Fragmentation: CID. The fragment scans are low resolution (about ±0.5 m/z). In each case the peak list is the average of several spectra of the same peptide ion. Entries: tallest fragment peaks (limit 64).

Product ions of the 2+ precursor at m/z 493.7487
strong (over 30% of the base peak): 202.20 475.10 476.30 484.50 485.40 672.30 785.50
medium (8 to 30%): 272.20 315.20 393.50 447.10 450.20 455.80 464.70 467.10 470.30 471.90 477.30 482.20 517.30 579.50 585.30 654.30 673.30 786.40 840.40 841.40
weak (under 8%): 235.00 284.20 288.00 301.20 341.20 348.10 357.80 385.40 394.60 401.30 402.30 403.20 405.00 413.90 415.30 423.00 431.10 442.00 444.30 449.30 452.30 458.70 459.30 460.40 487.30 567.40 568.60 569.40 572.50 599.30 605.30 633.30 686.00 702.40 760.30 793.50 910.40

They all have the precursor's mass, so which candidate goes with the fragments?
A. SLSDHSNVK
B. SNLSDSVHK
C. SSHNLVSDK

SNLSDSVHK, candidate B. Matched b and y ions by option: 7 for A, 12 for B and 2 for C.

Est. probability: 99%
Annotated peaks: b2 (202.20) | y2 (284.20) | b3 (315.20) | y7^2+ (393.50) | b4 (402.30) | y8^2+ (450.20) | y4-H2O (452.30) | y4 (470.30) | p-H2O^2+ (484.50) | b5 (517.30) | y5-H2O (567.40) | y5 (585.30) | y6-H2O (654.30) | y6 (672.30) | y6 iso1 (673.30) | y7 (785.50) | y7 iso1 (786.40) | b8 (840.40)